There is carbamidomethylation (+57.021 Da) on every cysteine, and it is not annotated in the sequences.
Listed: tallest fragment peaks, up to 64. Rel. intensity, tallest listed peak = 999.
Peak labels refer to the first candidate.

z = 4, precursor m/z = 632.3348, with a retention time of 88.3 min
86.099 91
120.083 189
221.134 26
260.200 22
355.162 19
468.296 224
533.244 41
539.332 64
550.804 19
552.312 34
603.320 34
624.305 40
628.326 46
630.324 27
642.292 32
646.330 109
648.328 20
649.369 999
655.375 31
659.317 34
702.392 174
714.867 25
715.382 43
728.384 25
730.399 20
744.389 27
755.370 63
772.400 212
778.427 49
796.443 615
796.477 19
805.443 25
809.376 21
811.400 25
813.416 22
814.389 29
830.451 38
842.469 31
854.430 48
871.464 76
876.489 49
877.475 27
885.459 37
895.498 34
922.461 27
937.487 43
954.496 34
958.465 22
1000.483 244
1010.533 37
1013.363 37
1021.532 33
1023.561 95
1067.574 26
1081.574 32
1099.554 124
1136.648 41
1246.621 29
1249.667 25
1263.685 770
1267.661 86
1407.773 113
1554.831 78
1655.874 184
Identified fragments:
y2 +LK: 260.20
y7: 805.44
y8 +A: 876.49
y9 +F: 1023.56
y10 +L: 1136.65
y13 +GDV: 1407.77
y14 +F: 1554.83
y15 +T: 1655.87
b6: 659.32
b7 +L: 772.40
b8 +V: 871.46
b12(2+): 646.33
b6-NH3: 642.29
b7-NH3: 755.37
b8-NH3: 854.43
b9-H2O: 954.50
b20-H2O(2+): 1067.57
p(2+): 1263.69
L/I immonium: 86.10
F immonium: 120.08
Assignment: QTDRGTLVTFGDVLFATNKSDLK
Estimated confidence: 0.99
Theoretical neutral mass: 2525.3126 Da
Precursor error: -1.0 ppm
Bond coverage: 11 of 22
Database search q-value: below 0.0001
Precursor neutral mass: 2525.310 Da
Stretches of unproven order: Q1-T6, G11-D12, T17-D21, L22-K23
Probably co-isolated: SVQAM[+15.9949]LPAADVFPYTIR, charge 3, m/z 632.33; its peaks: b5 533.24, y6 796.44, b9 885.46, b10 1000.48, y9 1081.57, b11 1099.55, b12 1246.62, y11 1249.67

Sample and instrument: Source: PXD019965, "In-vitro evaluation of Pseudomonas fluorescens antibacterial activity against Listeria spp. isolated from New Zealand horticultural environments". Organism(s): Pseudomonas fluorescens. Cultures grown 24 h in BHI broth, pelleted; whole-cell lysates urea-denatured, cysteines alkylated with iodoacetamide, trypsin digested; nanoLC-MS/MS on TripleTOF 6600 with information-dependent acquisition, ProteinPilot search against UniProt P. fluorescens. The digesting enzyme was trypsin. For these measurements the instrument was TripleTOF 6600.